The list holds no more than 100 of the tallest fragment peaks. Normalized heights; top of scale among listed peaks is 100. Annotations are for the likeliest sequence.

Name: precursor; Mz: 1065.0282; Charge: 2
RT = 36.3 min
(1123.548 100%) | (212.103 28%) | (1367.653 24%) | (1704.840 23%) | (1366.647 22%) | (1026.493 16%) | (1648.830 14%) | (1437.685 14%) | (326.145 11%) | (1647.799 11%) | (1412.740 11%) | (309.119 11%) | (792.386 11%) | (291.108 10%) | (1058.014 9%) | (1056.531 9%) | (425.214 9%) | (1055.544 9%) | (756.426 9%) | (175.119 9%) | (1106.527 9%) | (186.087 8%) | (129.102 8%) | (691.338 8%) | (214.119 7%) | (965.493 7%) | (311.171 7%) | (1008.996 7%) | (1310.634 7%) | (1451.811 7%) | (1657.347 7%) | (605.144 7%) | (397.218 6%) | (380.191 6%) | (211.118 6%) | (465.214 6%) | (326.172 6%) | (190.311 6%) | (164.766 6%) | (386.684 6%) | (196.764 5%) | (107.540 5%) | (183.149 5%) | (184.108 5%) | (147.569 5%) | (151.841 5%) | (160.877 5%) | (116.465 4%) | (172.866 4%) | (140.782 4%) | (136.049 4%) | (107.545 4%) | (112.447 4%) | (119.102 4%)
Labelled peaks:
- y_1, 175.119
- a_2, 184.108
- b_2, 212.103
- NV internal, 214.119
- b_3-NH3, 309.119
- PNV internal, 311.171
- b_3, 326.145
- a_4, 397.218
- b_4, 425.214
- y_6, 691.338
- y_7, 792.386
- y_9, 1026.493
- y_10-NH3, 1106.527
- y_10, 1123.548
- y_12, 1366.647
- y_12 isotope, 1367.653
- y_13, 1437.685
- y_16, 1704.840
Proposed peptide: NPNVGPIAGWPPHTSVENSR, 0.99
Modifications: none | Chemical formula: C93H141N29O29 | Mass error: -1.5 ppm | Explained intensity: 57% | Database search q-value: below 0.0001 | Neutral mass: 2128.042 Da

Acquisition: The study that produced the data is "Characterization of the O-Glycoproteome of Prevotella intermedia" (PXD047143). Sample source (organism): Prevotella intermedia ATCC 25611 = DSM 20706. Recorded for this sample: strain: ATCC 25611. The digesting enzyme was trypsin. Spectra were acquired on Orbitrap Fusion Lumos.